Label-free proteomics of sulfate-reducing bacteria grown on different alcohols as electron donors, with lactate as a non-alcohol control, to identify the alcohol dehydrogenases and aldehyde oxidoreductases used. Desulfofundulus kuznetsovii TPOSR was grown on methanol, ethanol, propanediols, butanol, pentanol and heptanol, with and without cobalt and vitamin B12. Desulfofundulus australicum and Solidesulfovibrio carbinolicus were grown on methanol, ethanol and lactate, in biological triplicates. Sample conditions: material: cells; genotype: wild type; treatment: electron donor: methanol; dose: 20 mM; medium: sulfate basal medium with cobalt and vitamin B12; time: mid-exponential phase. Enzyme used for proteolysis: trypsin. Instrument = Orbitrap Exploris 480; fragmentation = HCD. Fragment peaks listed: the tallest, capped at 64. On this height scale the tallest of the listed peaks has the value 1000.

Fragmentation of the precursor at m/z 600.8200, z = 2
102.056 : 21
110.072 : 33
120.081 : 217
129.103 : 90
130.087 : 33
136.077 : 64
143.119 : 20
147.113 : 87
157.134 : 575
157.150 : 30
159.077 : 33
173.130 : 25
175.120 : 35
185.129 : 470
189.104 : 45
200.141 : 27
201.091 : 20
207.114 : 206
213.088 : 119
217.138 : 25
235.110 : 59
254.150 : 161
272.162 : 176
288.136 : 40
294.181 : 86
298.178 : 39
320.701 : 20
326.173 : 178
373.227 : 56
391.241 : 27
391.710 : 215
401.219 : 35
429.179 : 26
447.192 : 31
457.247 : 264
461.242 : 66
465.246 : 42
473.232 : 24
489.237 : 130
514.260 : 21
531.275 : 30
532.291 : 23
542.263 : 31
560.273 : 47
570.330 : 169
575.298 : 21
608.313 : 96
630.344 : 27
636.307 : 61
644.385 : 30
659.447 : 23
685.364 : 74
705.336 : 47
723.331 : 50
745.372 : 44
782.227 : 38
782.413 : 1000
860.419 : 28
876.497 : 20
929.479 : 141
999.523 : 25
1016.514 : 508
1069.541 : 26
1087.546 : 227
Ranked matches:
* LASFPDIYFK	confident
Chemical formula: C60H85N11O15
Monoisotopic mass: 1199.6227 Da
Cleavages seen: 9 of 9
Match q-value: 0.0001
Source protein: Phosphohydrolase (C3Y92_18185, A0A4P6I4X0)
Position in protein: 147-156
Order taken from the database: none
Matched peaks:
782.41: y6
157.13: a2
1016.51: y8
185.13: b2
457.25: y3
1087.55: y9
120.08: immonium F
391.71: y6^2
207.11: internal SF-CO
326.17: internal PDI
272.16: b3
570.33: y4
254.15: b3-H2O
929.48: y7
489.24: internal PDIY
213.09: internal PD
129.10: y1-H2O
147.11: y1
294.18: y2
685.36: y5
136.08: immonium Y
636.31: internal PDIYF
235.11: internal SF
465.25: y7^2
401.22: b4-H2O
130.09: y1-NH3
159.08: internal AS
447.19: internal SFPD
1069.54: y9-H2O